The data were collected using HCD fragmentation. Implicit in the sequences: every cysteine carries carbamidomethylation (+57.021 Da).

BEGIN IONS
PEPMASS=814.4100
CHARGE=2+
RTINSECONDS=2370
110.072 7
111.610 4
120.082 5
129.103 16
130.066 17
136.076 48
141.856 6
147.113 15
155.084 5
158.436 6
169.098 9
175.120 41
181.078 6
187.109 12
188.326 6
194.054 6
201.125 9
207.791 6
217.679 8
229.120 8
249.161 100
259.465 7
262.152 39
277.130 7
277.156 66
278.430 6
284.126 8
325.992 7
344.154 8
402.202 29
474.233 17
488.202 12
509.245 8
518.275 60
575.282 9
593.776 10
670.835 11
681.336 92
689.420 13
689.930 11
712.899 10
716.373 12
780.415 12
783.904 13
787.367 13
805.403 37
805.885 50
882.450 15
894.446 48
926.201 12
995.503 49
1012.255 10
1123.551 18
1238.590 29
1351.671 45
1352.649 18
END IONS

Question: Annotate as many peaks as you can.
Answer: y1 (175.12), y5 (518.28), y6 (681.34), y7 (780.42), y8 (894.45), y9 (995.50), y10 (1123.55), y11 (1238.59), y12 (1351.67), b2 (277.16), b6-H2O (716.37), a2 (249.16), parent-H2O++ (805.40), parent-NH3++ (805.89), internal LD-CO (201.13), internal LD (229.12), imm Y (136.08)

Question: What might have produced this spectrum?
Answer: YILDQTNVYGSAQR
ID confidence: 0.99

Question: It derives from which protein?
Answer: Heterogeneous nuclear ribonucleoprotein U-like protein 1 (HNRNPUL1, Q9BUJ2), residues 502 to 515.

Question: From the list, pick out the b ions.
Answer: b2.

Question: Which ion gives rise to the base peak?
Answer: The identity of the m/z 249.161 peak is a2: the first 2 residues (YI), charge 1+, minus CO.